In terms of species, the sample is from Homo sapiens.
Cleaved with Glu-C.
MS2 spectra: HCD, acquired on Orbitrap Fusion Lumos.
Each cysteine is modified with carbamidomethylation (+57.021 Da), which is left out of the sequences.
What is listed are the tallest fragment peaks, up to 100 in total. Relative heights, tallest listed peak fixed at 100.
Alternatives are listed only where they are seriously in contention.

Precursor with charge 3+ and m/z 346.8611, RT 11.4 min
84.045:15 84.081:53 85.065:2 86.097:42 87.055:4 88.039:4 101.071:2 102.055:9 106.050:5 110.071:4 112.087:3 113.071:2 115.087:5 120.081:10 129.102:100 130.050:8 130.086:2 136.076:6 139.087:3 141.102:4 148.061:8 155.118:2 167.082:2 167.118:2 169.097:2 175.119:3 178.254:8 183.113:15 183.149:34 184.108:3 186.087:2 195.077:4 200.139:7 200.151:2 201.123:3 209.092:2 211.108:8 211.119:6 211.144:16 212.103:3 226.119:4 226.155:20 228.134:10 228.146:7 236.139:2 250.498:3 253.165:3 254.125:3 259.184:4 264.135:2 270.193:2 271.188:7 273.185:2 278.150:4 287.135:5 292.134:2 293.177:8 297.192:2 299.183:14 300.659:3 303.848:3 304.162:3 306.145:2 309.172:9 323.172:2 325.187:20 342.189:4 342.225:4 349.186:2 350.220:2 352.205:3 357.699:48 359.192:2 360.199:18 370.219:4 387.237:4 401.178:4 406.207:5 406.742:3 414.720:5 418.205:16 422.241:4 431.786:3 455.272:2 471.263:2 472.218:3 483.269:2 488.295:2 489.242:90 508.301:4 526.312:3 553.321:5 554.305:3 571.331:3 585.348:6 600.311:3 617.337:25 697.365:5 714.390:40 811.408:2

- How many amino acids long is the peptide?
  Residues: 9.

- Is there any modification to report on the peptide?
  No, nothing to report.

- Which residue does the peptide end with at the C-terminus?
  It is glutamate (E).

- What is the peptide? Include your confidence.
  PLNPKANRE, probability 0.99

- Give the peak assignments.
  imm. E-H2O = 84.045, imm. K-NH3 = 84.081, imm. L/I = 86.097, imm. N = 87.055, imm. E = 102.055, imm. R-NH3 = 112.087, y1-H2O = 130.050, y1 = 148.061, a2 = 183.149, NP-CO internal = 184.108, AN internal = 186.087, KA internal = 200.139, b2 = 211.144, NP internal = 212.103, PK internal = 226.155, LN internal = 228.134, y2-NH3 = 287.135, a3 = 297.192, y5-NH3^2 = 300.659, y2 = 304.162, y5^2 = 309.172, b3 = 325.187, ANR internal = 342.189, y6-NH3^2 = 349.186, y6^2 = 357.699, y3-NH3 = 401.178, y7-NH3^2 = 406.207, y7^2 = 414.720, y3 = 418.205, b4 = 422.241, y8^2 = 471.263, y4-NH3 = 472.218, y4 = 489.242, y5-NH3 = 600.311, y5 = 617.337, y6-NH3 = 697.365, y6 = 714.390, y7-NH3 = 811.408